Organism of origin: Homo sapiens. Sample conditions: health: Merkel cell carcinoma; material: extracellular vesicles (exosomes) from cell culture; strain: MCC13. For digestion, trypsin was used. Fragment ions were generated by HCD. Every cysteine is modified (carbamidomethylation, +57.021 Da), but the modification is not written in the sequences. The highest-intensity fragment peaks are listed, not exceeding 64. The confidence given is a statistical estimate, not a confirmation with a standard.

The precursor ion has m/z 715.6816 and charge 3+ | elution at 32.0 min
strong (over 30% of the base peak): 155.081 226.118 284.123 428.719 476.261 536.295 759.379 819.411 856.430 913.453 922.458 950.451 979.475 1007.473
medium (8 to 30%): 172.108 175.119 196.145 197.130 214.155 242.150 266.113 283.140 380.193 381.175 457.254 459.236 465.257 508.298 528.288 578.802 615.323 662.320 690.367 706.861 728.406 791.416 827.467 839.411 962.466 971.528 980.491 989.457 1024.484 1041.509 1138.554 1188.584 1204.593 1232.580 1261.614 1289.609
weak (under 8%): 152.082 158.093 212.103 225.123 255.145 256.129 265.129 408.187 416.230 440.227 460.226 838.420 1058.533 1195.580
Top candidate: RGPPGAPGEMGPQGPPGEPGFR (confidence 0.99)
Mods: none
Molecular formula: C93H141N29O28S
Share of listed intensity explained: 81%
Backbone bonds with an ion: 13 of 21
Protein match: Collagen alpha-2(IV) chain (COL4A2, P08572)
Protein's organism: Homo sapiens
Observed mass: 2144.023 Da
Peak annotations: y4 = 476.261, y9 = 913.453, y8 = 856.430, b11 = 1007.473, y7 = 759.379, b9 = 819.411, b6 = 536.295, internal PQ = 226.118, internal GP = 155.081, b10 = 950.451, a11 = 979.475, internal PGE = 284.123, y8++ = 428.719, a10 = 922.458, a6 = 508.298, a9 = 791.416, internal GPQ = 283.140, y1 = 175.119, b14 = 1289.609, y7++ = 380.193, y4-NH3 = 459.236, y10-NH3 = 1024.484, y6 = 662.320, y11 = 1138.554, a14 = 1261.614, a13 = 1204.593, internal PPGE = 381.175, b8 = 690.367, y10 = 1041.509, b5 = 465.257, b13 = 1232.580, y8-NH3 = 839.411, internal PGE-H2O = 266.113, b11-H2O = 989.457, y8-H2O = 838.420, y12 = 1195.580, y1-NH3 = 158.093